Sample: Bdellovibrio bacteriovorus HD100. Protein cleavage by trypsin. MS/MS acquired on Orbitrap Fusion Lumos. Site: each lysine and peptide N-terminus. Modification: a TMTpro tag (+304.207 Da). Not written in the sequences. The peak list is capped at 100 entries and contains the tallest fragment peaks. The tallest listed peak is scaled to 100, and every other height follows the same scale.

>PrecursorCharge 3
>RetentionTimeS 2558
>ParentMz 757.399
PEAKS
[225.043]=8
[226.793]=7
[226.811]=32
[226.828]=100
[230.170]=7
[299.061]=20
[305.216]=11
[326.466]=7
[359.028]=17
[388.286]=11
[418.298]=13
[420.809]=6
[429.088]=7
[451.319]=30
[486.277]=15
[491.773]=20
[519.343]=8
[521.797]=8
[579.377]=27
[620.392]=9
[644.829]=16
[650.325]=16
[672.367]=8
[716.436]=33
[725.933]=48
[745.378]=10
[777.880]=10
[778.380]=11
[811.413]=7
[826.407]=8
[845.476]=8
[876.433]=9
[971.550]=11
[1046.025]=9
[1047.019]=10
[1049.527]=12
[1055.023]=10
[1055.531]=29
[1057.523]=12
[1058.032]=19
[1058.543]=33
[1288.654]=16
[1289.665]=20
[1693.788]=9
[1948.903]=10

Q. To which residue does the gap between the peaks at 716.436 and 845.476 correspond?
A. gap=129.040; residue=glutamate (E); residue mass=129.043

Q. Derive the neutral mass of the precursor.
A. The calculation (m/z − 1.00728) × 3 returns 2269.175 Da.

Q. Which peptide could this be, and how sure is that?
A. LTTHVDAMDHEHQK
Confidence in the match: 99%

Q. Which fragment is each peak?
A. 716.44 [y(3)+]; 451.32 [y(1)+]; 579.38 [y(2)+]; 491.77 [y(5)++]; 1289.67 [b(9)+ isotope]; 650.33 [y(8)++]; 1288.65 [b(9)+]; 644.83 [b(9)++]; 486.28 [b(6)++]; 418.30 [b(1)+]; 305.22 [whole tag]; 971.55 [b(6)+]; 778.38 [b(11)++ isotope]; 777.88 [b(11)++]; 620.39 [b(3)+]; 876.43 [y(12)++]; 521.80 [b(7)++]; 845.48 [y(4)+]; 519.34 [b(2)+]